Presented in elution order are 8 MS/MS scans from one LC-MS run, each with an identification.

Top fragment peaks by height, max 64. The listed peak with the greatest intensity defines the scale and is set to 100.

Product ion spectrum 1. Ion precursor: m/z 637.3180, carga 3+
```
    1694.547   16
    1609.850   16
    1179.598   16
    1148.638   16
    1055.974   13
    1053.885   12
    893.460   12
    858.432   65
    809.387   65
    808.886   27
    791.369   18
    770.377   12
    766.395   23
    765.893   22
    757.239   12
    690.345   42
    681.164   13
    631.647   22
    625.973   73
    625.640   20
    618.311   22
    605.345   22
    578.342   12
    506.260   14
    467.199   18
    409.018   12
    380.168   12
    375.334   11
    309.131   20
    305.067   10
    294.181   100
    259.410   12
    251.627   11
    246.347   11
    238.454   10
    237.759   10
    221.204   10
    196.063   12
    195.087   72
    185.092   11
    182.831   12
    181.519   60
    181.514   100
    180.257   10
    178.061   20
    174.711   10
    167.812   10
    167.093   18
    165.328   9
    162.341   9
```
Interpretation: GHNASPGKDEVKPSPDFK
Probability correct: 0.90
Annotation: 294.181 y2 | 506.260 y4 | 690.345 y6 | 765.893 y14^2 | 858.432 y16^2 | 618.311 y17^3 | 195.087 b2 | 309.131 b3 | 380.168 b4 | 467.199 b5 | 808.886 b16^2 | 167.093 a2 | 631.647 parent-NH3^3 | 766.395 y14^2 iso1

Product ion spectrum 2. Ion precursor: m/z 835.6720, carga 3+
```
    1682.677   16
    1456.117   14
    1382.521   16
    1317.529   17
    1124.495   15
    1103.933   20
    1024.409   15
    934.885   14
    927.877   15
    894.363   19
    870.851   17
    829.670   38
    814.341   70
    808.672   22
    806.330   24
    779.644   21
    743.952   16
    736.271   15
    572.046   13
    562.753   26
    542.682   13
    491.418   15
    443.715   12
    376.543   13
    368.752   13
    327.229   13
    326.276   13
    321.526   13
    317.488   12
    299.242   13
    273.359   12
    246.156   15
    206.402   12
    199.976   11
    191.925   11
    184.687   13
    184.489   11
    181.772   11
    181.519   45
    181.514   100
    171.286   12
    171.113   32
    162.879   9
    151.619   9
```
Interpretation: VAESAEREDHGGDEEEQEDM[Oxidation]AR
Probability correct: 0.90
Annotation: 246.156 y2 | 894.363 y7 | 171.113 b2 | 1124.495 b10 | 562.753 b10^2 | 806.330 b15^2 | 870.851 b16^2 | 934.885 b17^2 | 814.341 parent-CH4SO^3 | 829.670 parent-H2O^3

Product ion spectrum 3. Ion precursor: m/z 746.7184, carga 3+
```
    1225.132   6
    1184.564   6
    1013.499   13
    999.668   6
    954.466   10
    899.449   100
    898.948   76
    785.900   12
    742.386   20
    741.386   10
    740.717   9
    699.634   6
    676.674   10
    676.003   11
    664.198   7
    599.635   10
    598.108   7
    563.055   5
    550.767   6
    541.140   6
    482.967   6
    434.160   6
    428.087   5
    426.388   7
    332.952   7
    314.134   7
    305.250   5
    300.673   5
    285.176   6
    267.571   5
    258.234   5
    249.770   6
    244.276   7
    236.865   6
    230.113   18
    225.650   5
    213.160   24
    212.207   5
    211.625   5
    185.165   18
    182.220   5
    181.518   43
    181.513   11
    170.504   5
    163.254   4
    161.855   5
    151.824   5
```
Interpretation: IVTQPESPASSSAQQQQPAKR
Probability correct: 0.90
Annotation: 742.386 y14^2 | 785.900 y15^2 | 898.948 y17^2 | 1013.499 y19^2 | 676.003 y19^3 | 213.160 b2 | 954.466 y18-NH3^2 | 185.165 a2 | 740.717 parent-H2O^3 | 314.134 internal PES | 899.449 y17^2 iso1

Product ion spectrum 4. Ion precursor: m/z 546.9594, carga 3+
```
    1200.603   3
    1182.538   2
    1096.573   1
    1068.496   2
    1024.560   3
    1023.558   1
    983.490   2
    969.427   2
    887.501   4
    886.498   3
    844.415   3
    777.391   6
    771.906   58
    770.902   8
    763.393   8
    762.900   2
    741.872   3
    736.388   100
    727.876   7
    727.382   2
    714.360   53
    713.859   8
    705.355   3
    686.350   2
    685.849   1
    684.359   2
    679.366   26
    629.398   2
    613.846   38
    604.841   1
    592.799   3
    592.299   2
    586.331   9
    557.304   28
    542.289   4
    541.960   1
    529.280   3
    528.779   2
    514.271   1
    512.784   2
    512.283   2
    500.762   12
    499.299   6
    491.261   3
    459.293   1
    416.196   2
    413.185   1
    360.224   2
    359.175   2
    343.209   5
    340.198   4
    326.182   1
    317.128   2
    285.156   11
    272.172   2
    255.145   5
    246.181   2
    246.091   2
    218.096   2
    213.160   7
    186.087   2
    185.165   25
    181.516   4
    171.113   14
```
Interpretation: VIGSVC[Carbamidomethyl]HGAEGLVNVK
Probability correct: 0.90
Annotation: 246.181 y2 | 360.224 y3 | 459.293 y4 | 629.398 y6 | 886.498 y9 | 1023.558 y10 | 512.283 y10^2 | 592.299 y11^2 | 713.859 y14^2 | 213.160 b2 | 185.165 a2

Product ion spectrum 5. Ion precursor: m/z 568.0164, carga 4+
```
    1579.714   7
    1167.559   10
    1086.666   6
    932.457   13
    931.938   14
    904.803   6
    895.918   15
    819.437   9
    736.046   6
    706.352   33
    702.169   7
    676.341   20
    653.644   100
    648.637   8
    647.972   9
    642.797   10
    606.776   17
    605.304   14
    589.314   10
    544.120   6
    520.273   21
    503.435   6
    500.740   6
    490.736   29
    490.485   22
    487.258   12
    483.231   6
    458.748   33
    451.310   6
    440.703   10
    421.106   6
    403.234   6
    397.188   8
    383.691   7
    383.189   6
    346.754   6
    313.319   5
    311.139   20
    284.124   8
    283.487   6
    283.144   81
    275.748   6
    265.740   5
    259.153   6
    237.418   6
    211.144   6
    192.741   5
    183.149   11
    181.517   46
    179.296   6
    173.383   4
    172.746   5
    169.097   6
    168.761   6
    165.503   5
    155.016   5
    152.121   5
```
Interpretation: YFPADIQMHSFANAASSHFK
Probability correct: 0.90
Annotation: 605.304 y5 | 676.341 y6 | 932.457 y9 | 895.918 y16^2 | 653.644 y18^3 | 490.485 y18^4 | 311.139 b2 | 283.144 a2 | 284.124 internal PAD | 490.736 y18^4 iso1

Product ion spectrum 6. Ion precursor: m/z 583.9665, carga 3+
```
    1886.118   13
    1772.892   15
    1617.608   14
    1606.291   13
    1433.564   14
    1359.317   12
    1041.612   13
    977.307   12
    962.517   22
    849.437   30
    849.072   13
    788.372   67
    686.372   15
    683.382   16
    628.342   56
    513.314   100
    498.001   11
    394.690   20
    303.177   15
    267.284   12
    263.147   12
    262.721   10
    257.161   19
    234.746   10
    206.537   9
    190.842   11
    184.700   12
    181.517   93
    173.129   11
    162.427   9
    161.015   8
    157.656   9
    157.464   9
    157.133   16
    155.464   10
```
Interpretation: VDKITEYLC[Carbamidomethyl]DPLQR
Probability correct: 0.90
Annotation: 303.177 y2 | 513.314 y4 | 257.161 y4^2 | 628.342 y5 | 788.372 y6 | 394.690 y6^2 | 686.372 b6 | 849.437 b7 | 962.517 b8

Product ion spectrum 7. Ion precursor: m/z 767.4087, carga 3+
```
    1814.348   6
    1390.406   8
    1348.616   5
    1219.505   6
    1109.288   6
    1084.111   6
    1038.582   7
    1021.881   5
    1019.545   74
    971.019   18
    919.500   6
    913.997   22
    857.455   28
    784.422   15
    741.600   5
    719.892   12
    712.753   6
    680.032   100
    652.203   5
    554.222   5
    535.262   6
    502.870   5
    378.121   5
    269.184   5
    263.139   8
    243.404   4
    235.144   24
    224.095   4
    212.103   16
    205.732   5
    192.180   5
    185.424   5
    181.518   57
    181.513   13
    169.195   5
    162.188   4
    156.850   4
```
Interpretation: YVPNIFQQRPTPSNVEAAIR
Probability correct: 0.90
Annotation: 719.892 y13^2 | 857.455 y15^2 | 913.997 y16^2 | 971.019 y17^2 | 1019.545 y18^2 | 680.032 y18^3 | 263.139 b2 | 235.144 a2

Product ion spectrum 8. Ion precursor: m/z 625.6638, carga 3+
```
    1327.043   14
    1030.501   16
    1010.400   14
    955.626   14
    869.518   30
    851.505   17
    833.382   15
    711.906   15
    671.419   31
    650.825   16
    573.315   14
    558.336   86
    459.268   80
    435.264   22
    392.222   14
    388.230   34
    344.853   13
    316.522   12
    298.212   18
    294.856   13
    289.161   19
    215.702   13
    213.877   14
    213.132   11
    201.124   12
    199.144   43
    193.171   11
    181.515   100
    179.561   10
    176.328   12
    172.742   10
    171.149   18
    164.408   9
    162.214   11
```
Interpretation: VVVFTQGC[Carbamidomethyl]DPTIVAVGGR
Probability correct: 0.90
Annotation: 289.161 y3 | 388.230 y4 | 459.268 y5 | 558.336 y6 | 671.419 y7 | 869.518 y9 | 435.264 y9^2 | 199.144 b2 | 298.212 b3 | 851.505 y9-H2O | 171.149 a2

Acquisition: The analysed material came from Chlamydomonas reinhardtii. Conditions of this sample: strain: CC-4422 (dhc1b-3, mt+); genotype: dhc1b-3 temperature-sensitive dynein-2 heavy chain mutant; material: cilia; treatment: 34 °C for 10 hours, in situ DSSO cross-linking; medium: Tris-acetate-phosphate (TAP); extract: DSSO cross-linked peptides, size exclusion chromatography fraction; fraction: SEC C4. The sample was digested using trypsin. Data were collected on Orbitrap Eclipse.